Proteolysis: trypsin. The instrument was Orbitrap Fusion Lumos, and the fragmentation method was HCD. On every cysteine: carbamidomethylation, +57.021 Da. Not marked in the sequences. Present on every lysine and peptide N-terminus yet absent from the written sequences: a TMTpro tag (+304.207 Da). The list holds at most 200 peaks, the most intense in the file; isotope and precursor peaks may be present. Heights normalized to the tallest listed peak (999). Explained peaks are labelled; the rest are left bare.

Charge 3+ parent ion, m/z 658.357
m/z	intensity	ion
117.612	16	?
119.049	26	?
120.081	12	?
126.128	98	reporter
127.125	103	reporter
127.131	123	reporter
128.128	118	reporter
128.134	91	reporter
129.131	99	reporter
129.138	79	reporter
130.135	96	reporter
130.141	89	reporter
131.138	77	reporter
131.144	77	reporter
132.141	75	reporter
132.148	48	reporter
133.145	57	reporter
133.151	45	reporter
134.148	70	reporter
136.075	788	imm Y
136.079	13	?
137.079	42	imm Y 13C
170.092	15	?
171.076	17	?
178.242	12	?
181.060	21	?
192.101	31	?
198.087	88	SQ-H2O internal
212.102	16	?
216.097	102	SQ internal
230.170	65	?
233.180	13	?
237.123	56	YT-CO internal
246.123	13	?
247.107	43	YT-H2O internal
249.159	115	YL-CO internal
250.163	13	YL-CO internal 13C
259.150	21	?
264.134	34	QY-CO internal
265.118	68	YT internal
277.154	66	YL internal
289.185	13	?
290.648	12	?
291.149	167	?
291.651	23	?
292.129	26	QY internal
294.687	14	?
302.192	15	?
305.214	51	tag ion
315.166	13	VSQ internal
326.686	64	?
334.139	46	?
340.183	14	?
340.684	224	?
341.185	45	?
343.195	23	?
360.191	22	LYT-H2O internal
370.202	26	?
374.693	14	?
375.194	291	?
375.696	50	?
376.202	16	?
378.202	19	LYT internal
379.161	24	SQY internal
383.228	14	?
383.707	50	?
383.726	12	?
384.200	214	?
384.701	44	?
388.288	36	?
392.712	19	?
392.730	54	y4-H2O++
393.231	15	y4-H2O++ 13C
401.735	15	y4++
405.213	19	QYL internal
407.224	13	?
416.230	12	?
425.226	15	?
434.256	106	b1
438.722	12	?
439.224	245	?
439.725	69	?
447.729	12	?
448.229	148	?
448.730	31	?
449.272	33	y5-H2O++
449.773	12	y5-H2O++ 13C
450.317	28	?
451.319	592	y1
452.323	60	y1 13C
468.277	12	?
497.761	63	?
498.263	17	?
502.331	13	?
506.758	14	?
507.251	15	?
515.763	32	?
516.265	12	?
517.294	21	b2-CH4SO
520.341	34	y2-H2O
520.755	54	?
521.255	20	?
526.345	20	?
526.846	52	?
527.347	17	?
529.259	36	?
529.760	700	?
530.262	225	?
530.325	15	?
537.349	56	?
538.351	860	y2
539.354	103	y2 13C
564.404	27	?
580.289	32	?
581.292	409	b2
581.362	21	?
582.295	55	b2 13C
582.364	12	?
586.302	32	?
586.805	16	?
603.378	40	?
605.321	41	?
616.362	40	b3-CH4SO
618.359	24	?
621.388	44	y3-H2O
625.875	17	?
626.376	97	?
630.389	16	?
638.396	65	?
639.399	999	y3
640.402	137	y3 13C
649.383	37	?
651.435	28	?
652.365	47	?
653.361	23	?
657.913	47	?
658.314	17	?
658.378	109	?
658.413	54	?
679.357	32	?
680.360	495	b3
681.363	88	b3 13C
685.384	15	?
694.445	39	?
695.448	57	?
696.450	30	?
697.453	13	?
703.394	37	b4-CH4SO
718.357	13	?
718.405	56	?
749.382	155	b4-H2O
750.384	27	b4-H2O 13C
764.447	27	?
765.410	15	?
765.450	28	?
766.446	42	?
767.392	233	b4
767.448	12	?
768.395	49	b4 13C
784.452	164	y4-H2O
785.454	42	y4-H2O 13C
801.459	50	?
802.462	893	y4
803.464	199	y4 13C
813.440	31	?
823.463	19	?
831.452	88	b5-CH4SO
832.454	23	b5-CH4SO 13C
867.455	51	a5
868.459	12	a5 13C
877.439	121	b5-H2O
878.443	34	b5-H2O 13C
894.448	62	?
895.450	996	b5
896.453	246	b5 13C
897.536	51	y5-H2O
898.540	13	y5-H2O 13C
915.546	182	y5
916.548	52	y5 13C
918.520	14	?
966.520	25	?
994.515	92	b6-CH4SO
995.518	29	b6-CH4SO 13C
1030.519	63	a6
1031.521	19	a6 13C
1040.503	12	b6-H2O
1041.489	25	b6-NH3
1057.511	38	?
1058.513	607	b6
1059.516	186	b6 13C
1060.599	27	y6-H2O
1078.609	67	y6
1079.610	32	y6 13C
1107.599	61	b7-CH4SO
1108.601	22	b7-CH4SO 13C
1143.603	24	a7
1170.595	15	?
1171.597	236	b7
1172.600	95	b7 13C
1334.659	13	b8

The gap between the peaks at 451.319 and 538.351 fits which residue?
The step is 87.032; serine (S) has residue mass 87.032 and matches it.

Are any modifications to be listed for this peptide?
Yes. Reportable: oxidation on M2.

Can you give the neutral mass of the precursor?
The neutral mass is 1972.049 Da, from (m/z − 1.00728) × 3.

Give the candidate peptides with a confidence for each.
* EM(+15.99)VSQYLYTSK (0.99)